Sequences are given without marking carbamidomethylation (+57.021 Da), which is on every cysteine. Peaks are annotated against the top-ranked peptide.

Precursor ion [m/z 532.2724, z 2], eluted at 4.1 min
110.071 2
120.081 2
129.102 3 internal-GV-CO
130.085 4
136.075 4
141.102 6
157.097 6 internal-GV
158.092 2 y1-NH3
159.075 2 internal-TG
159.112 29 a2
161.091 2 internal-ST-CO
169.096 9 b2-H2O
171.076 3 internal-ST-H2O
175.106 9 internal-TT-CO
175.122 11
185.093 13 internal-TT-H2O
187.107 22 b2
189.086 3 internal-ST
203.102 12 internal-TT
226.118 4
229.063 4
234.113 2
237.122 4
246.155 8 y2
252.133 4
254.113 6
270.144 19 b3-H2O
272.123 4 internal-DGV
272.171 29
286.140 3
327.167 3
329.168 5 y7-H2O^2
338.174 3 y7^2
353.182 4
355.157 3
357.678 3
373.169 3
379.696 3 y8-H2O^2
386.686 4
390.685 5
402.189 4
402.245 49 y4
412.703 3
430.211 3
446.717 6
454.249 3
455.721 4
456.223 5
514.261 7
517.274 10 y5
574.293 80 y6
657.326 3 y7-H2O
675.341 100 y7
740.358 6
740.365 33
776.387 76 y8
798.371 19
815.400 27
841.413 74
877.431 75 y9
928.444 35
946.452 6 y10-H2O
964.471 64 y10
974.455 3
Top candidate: VSTTTGDGVAR (0.99)
Elemental formula: C42H74N14O18 | Calculated mass: 1062.5306 Da | Intensity explained: 64% | Bonds covered: 8 of 10 | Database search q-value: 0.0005 | Neutral mass: 1062.530 Da | Stretches of unproven order: G8-V9, A10-R11

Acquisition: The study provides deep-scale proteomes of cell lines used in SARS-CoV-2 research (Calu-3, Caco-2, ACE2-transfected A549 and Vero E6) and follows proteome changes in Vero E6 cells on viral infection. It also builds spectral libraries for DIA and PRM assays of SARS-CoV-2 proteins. Digestion was done with trypsin. Measurements were performed with Orbitrap Fusion Lumos as the instrument.